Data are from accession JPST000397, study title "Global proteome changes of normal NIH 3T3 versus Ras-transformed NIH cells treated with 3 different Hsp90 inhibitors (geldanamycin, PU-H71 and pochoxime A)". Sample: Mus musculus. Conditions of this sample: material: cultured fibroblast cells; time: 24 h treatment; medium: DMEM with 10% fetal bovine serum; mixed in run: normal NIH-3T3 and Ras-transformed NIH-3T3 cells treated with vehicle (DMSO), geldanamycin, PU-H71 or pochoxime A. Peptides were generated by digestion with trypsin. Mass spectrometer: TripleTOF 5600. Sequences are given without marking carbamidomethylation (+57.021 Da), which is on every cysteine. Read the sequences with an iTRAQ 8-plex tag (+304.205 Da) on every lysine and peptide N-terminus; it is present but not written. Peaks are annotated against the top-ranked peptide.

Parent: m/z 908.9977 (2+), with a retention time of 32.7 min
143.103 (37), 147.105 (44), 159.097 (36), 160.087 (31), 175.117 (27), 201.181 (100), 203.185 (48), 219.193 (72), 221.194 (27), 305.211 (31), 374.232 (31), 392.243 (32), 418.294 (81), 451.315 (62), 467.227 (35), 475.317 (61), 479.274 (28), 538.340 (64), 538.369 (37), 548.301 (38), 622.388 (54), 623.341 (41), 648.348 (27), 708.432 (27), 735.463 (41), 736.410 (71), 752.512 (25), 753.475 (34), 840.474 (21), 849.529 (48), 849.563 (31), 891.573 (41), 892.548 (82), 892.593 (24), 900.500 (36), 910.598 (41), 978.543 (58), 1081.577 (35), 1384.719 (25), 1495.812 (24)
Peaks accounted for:
ion	m/z
y1 +K	451.315
y6	1081.577
b1 +S	392.243
b2 +S	479.274
b5 +SGL	736.410
b7 +LE	978.543
b3-H2O	548.301
intact tag	305.211
Top candidate: SSSGLLEWDSK - 99%
Molecular formula: C66[13C]14H129N19[15N]2O26 | Theoretical neutral mass: 1815.9828 Da | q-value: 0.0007 | Observed mass: 1815.981 Da | Residues whose order the peaks leave open: S3-L5, L6-E7, W8-S10